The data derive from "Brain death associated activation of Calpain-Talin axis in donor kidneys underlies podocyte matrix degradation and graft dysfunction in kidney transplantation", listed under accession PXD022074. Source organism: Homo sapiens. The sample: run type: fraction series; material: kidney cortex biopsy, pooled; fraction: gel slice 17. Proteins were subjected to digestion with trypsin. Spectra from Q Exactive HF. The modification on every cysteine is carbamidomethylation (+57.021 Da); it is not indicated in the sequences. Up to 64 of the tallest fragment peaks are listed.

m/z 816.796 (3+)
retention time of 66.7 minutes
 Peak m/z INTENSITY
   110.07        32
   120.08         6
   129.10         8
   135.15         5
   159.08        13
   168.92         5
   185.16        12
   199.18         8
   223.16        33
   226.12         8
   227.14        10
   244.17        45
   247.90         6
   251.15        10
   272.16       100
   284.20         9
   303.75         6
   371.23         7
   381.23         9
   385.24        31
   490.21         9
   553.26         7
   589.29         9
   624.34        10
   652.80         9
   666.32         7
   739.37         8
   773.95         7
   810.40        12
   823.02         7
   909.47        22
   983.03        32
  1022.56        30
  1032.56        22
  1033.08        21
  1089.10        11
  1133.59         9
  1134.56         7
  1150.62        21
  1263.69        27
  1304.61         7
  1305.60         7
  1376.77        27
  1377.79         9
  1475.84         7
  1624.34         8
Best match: TGIIVTTSEAVLLQLVADKDHPK (very high)
Elemental formula: C109H186N28O35 | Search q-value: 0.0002 | Species: Homo sapiens | Observed mass: 2447.366 Da | Residues whose order the peaks leave open: T1-G2, T6-E9, K19-D20, P22-K23
Peak assignments: b3 (272.16), y2 (244.17), y18^2+ (983.03), immonium H (110.07), b4 (385.24), y9 (1022.56), y11 (1263.69), y12 (1376.77), y19^2+ (1032.56), y8 (909.47), y10 (1150.62), b2 (159.08), y7 (810.40), y20^2+ (1089.10), y5 (624.34), y2-17 (227.14), y3 (381.23), y10-17 (1133.59), int GII (284.20), y6 (739.37), y1-18 (129.10), y14^2+ (773.95), y13 (1475.84)